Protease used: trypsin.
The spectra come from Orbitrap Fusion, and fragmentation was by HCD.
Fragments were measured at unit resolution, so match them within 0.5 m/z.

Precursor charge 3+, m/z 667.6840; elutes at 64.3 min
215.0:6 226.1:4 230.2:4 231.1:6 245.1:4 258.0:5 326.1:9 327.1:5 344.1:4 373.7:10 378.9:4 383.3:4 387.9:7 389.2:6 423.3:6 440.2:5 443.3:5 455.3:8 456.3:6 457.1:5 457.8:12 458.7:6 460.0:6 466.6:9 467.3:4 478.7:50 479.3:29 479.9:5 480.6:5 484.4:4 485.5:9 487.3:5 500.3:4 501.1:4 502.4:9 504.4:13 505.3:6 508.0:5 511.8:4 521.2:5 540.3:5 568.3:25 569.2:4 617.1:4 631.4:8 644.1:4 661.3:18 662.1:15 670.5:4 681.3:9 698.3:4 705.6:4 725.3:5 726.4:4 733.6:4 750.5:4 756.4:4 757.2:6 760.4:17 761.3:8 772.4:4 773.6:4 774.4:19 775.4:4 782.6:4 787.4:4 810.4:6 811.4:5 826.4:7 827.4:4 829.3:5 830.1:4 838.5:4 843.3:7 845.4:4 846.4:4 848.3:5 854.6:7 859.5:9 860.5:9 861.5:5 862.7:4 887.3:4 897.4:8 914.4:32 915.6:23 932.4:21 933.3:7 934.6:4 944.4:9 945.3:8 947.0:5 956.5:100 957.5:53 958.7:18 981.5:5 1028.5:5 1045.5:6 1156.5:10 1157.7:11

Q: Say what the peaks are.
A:
y3 +IEK	389.2
y4 +L	502.4
y5 +E	631.4
y6 +E	760.4
y7 +V	859.5
y8 +P	956.5
y8²⁺	478.7
b6	661.3
b7 +I	774.4
b8 +A	845.4
b9 +S	932.4
b9²⁺	466.6
b10 +I	1045.5
b9-H2O	914.4
b9-H2O²⁺	457.8
y6 13C	761.3
b7 13C	775.4
b9-H2O 13C	915.6
b9 13C	933.3
y8 13C	957.5

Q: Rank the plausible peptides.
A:
1. TDKDSNIASIPVEELIEK	very strong, 99%

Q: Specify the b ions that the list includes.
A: b6, b7, b8, b9 and b10.